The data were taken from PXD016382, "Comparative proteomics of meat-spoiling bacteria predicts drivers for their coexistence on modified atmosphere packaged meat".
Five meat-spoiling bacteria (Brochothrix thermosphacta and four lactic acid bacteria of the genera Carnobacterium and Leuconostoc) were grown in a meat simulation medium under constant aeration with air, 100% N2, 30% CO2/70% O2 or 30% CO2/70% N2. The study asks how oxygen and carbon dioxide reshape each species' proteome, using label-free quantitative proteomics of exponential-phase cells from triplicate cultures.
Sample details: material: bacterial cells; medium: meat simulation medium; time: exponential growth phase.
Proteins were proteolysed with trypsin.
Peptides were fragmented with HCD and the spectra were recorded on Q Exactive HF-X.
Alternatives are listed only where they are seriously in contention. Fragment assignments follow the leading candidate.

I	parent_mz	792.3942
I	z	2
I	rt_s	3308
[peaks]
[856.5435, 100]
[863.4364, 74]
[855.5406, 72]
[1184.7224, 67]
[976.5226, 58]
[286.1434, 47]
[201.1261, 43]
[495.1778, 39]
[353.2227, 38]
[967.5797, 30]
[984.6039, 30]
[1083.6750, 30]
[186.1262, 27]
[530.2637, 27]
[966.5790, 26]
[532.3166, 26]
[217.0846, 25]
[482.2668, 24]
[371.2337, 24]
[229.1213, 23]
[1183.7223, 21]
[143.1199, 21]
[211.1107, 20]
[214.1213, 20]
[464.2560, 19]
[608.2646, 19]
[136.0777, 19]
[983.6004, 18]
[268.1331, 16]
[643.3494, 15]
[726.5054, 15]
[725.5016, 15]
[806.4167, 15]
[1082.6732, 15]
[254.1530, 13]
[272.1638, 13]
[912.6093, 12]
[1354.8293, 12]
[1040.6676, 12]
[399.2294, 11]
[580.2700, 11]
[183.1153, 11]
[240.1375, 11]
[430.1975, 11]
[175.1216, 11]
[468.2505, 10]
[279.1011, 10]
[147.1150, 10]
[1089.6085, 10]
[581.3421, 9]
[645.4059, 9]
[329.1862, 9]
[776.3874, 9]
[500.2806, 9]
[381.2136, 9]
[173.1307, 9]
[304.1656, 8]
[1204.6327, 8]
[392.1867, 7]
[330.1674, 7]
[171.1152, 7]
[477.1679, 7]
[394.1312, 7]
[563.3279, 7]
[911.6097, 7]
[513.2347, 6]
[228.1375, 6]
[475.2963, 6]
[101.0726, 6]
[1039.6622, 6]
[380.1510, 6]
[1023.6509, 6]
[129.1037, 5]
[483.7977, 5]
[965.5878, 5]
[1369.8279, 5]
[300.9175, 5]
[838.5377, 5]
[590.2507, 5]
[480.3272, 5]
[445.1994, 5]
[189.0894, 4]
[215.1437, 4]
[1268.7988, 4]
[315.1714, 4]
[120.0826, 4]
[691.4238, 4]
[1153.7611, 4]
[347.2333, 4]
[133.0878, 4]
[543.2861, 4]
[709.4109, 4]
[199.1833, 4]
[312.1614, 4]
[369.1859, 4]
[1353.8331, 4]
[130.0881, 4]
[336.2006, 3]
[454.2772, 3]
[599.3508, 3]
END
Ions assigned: 136.0777: Imm-Y, 175.1216: y1, 189.0894: a2, 217.0846: b2, 304.1656: y2, 380.1510: b3, 392.1867: YDI internal, 394.1312: DYD internal, 477.1679: b4-H2O, 495.1778: b4, 513.2347: y4-NH3, 530.2637: y4, 580.2700: a5, 590.2507: b5-H2O, 608.2646: b5, 643.3494: y5, 806.4167: y6, 863.4364: y7, 976.5226: y8, 1089.6085: y9, 1204.6327: y10
Call: TDYDIIGYLPEER - high
Precursor mass error: +14.1 ppm
Intensity explained: 25%
Bonds covered: 10 of 12
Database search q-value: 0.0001
Protein: ABC transporter ATP-binding protein (RAK27_06875, A0AAW9K7X0)
Organism: Carnobacterium maltaromaticum
Residues the ladder does not order: T1-D2, P10-E11
Likely also present: EVGITVQPLIGGASIK (2+), giving 147.1150: y1, 229.1213: b2, 286.1434: b3, 347.2333: y3, 399.2294: b4, 475.2963: y5, 500.2806: b5, 532.3166: y6, 599.3508: b6, 645.4059: y7, 855.5406: y9, 983.6004: y10, 1082.6732: y11, 1183.7223: y12, 1353.8331: y14